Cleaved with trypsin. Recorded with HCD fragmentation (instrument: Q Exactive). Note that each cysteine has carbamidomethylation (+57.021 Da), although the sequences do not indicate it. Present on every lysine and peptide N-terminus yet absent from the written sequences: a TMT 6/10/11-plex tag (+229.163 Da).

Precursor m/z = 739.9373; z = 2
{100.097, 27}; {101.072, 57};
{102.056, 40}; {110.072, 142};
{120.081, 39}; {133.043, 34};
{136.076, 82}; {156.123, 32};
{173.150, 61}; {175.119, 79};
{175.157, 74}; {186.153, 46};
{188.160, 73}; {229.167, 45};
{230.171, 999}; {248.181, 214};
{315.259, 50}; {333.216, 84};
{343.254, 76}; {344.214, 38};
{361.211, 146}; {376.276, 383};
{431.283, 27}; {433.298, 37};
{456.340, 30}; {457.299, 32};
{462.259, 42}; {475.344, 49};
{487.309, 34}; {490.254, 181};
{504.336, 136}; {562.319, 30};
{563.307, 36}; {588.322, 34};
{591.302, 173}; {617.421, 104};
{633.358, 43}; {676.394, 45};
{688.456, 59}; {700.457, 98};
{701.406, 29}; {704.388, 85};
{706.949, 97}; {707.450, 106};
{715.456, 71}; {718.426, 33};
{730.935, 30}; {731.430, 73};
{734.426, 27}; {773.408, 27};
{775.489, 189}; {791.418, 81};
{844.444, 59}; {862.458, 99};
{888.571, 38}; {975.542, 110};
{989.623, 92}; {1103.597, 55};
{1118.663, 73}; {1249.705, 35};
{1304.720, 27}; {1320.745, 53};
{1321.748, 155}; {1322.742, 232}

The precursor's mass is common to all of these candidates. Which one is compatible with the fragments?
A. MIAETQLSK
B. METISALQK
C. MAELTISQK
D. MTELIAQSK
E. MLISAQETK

(B)
Series b and y, matched ions: 4 for A, 16 for B, 6 for C, 9 for D and 5 for E.

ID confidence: almost certain, 99%
Assigned peaks: 376.28 is y1; 504.34 is y2; 617.42 is y3; 688.46 is y4; 775.49 is y5; 888.57 is y6; 989.62 is y7; 1118.66 is y8; 361.21 is b1; 490.25 is b2; 591.30 is b3; 704.39 is b4; 791.42 is b5; 862.46 is b6; 975.54 is b7; 1103.60 is b8; 487.31 is y2-17; 773.41 is b5-18; 844.44 is b6-18; 333.22 is a1; 462.26 is a2; 563.31 is a3; 676.39 is a4; 730.94 is precursor-18^2; 731.43 is precursor-17^2; 101.07 is Q immonium; 102.06 is E immonium; 230.17 is cleaved tag